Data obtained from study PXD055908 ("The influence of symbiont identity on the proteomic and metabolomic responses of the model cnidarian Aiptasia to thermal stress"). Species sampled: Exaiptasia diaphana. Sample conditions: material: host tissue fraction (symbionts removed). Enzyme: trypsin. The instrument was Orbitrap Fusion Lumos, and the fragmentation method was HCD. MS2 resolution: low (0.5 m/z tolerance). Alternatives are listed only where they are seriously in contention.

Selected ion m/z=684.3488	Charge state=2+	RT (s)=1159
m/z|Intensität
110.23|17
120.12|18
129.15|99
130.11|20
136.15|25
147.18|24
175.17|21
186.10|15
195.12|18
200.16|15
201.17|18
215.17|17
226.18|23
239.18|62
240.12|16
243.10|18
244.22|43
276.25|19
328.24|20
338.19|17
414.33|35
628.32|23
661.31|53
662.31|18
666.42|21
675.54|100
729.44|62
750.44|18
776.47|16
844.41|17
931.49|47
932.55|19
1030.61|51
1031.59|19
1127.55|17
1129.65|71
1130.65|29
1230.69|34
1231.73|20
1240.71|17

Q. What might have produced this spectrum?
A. HTVVSDTPENLR
Conf.: 0.99

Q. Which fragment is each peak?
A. 175.17 is y_1 | 239.18 is b_2 | 338.19 is b_3 | 628.32 is y_5 | 675.54 is p-H2O^2+ | 729.44 is y_6 | 844.41 is y_7 | 931.49 is y_8 | 932.55 is y_8 M+1 | 1030.61 is y_9 | 1031.59 is y_9 M+1 | 1129.65 is y_10 | 1130.65 is y_10 M+1 | 1230.69 is y_11 | 1231.73 is y_11 M+1

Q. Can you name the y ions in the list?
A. y1, y5, y6, y7, y8, y9, y10 and y11.

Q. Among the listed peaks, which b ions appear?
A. b2 and b3.

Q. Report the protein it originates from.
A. LIM and SH3 domain protein 1 (A0A913XLJ9), residues 62 to 73.

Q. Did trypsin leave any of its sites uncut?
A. None were missed.